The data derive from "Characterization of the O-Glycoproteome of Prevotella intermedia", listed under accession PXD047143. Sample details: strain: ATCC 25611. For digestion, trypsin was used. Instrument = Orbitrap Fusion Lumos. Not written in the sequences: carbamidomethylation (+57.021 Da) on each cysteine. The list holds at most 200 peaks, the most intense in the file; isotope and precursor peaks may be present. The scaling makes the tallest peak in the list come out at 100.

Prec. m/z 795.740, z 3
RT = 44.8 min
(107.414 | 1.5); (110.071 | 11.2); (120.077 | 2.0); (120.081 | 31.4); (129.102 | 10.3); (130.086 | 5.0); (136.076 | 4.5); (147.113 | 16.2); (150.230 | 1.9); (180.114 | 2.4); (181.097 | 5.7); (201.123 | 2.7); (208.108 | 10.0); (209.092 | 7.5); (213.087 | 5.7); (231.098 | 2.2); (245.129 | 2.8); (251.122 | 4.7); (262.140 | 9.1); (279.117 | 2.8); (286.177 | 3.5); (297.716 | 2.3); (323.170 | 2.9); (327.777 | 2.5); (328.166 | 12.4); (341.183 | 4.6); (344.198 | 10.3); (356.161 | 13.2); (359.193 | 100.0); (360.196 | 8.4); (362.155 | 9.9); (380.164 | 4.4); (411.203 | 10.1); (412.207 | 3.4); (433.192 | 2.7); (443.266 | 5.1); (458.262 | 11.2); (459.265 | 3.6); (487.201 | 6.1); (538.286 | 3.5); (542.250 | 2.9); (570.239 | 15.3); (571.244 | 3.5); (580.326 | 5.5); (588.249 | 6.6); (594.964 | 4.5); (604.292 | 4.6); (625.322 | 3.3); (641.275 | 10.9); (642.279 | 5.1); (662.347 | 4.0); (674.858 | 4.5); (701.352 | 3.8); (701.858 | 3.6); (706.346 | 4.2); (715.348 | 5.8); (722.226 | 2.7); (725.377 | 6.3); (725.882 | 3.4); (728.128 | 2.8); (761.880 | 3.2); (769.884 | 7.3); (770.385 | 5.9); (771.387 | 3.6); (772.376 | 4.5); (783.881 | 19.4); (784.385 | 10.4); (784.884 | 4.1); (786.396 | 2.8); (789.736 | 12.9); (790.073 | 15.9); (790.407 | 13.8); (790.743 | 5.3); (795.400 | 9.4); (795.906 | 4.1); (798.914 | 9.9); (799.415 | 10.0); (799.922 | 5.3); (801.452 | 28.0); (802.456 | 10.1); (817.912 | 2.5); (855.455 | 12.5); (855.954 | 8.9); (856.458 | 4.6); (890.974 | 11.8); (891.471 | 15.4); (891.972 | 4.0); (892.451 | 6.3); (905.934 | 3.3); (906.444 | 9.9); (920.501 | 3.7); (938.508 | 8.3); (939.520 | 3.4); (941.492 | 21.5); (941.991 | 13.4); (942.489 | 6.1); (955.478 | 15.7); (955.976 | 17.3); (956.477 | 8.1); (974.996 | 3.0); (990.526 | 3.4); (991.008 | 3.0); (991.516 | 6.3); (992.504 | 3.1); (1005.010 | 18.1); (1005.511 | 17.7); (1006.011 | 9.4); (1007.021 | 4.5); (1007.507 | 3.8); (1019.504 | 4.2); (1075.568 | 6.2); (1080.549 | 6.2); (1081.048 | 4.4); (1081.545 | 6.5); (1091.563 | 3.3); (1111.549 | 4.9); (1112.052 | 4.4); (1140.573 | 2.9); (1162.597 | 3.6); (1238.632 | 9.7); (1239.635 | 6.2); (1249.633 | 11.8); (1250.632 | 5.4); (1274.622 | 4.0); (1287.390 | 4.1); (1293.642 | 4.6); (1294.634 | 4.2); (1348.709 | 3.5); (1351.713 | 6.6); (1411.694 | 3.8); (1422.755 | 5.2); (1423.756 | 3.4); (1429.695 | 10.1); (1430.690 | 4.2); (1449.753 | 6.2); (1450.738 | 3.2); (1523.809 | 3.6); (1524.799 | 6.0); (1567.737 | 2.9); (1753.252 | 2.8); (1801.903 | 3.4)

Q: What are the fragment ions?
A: 147.113 -> y1+ +K | 262.140 -> y2+ +D | 359.193 -> y3+ +P | 458.262 -> y4+ +V | 801.452 -> y7+ +PFV | 938.508 -> y8+ +H | 1075.568 -> y9+ +H | 538.286 -> y9++ | 1162.597 -> y10+ +S | 1249.633 -> y11+ +S | 625.322 -> y11++ | 1348.709 -> y12+ +V | 674.858 -> y12++ | 1449.753 -> y13+ +T | 725.377 -> y13++ | 798.914 -> y14++ +F | 855.455 -> y15++ +L | 890.974 -> y16++ +A | 941.492 -> y17++ +T | 1080.549 -> y19++ +FM | 129.102 -> y1-H2O+ | 130.086 -> y1-NH3+ | 341.183 -> y3-H2O+ | 920.501 -> y8-H2O+ | 208.108 -> b2-H2O+ | 209.092 -> b2-NH3+ | 356.161 -> b3-NH3+ | 487.201 -> b4-NH3+ | 588.249 -> b5-NH3+ | 772.376 -> b7-NH3+ | 1019.504 -> b9-H2O+ | 1429.695 -> b13-H2O+ | 715.348 -> b13-H2O++ | 1567.737 -> b14-NH3+ | 783.881 -> b14-H2O++ | 905.934 -> b16-H2O++ | 955.478 -> b17-H2O++ | 1005.010 -> b18-H2O++ | 1111.549 -> b20-NH3++ | 789.736 -> prec-H2O+++ | 201.123 -> int TV | 213.087 -> int PD | 245.129 -> int PF | 251.122 -> int FM-CO | 279.117 -> int FM | 286.177 -> int TAL | 344.198 -> int PFV | 362.155 -> int SHH | 380.164 -> int FMT | 443.266 -> int PFVV | 110.071 -> immonium H | 120.081 -> immonium F | 360.196 -> y3+ iso1 | 459.265 -> y4+ iso1 | 725.882 -> y13++ iso1 | 784.385 -> b14-H2O++ iso1 | 784.884 -> b14-H2O++ iso2 | 790.073 -> prec-H2O+++ iso1 | 790.407 -> prec-H2O+++ iso2 | 790.743 -> prec-H2O+++ iso3 | 799.415 -> y14++ iso1 | 799.922 -> y14++ iso2 | 802.456 -> y7+ iso1 | 855.954 -> y15++ iso1 | 856.458 -> y15++ iso2 | 891.471 -> y16++ iso1 | 891.972 -> y16++ iso2 | 939.520 -> y8+ iso1 | 941.991 -> y17++ iso1 | 942.489 -> y17++ iso2 | 955.976 -> b17-H2O++ iso1 | 956.477 -> b17-H2O++ iso2 | 1005.511 -> b18-H2O++ iso1 | 1006.011 -> b18-H2O++ iso2 | 1081.048 -> y19++ iso1 | 1081.545 -> y19++ iso2 | 1112.052 -> b20-NH3++ iso1 | 1250.632 -> y11+ iso1 | 1430.690 -> b13-H2O+ iso1

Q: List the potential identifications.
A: QPFMTALFTVSSHHPFVVPDK (confidence 99%)

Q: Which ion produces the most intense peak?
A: What appears at m/z 359.193 is y3+, namely the last 3 residues (PDK), charge 1+.

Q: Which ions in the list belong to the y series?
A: y1, y2, y3, y4, y7, y8, y9, y10, y11, y12, y13, y14, y15, y16, y17 and y19.

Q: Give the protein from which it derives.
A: Sulfatase (CTI18_02365, A0A2G8I9Y1), residues 446 to 466; the same sequence is also encoded elsewhere (other genes: 13).

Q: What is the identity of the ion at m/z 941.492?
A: Peak m/z 941.492 -> y17++: the last 17 residues (TALFTVSSHHPFVVPDK), charge 2+.